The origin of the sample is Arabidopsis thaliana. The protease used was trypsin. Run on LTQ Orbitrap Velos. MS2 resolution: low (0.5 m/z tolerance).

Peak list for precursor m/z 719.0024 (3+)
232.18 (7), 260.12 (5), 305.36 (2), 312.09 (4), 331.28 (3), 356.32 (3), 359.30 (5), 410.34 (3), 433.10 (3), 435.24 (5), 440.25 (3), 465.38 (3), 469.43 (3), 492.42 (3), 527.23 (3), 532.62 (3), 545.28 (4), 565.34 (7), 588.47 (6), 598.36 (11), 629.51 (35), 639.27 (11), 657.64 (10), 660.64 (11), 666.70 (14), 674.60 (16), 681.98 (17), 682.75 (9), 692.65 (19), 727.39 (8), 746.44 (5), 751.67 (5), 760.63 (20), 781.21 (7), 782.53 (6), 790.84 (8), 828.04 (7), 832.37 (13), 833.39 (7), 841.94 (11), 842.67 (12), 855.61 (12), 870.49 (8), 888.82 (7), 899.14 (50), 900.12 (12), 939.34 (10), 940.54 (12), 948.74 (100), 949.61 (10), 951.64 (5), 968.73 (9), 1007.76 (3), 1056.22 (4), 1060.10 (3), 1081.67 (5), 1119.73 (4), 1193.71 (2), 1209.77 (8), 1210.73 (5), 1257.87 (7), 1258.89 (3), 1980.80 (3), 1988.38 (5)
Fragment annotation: 312.09 [y2 +HR]; 588.47 [y4 +YI]; 832.37 [y6 +ED]; 1257.87 [y10]; 629.51 [y10++]; 760.63 [y12++ +DF]; 841.94 [y13++ +Y]; 899.14 [y14++ +N]; 948.74 [y15++ +V]; 260.12 [b2 +C[+57.0215]V]; 359.30 [b3 +V]; 1980.80 [b16]; 939.34 [y15-H2O++]; 232.18 [a2]; 331.28 [a3]; 833.39 [y6 isotope]; 1258.89 [y10 isotope]
Best hit: C[+57.0215]VVNYDFPNTLEDYIHR
How sure: firm
Chemical formula: C96H139N25O30S
Monoisotopic mass: 2153.9840 Da
Precursor error: +0.6 ppm
Backbone bonds with an ion: 9 of 16
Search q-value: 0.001
Precursor neutral mass: 2153.985 Da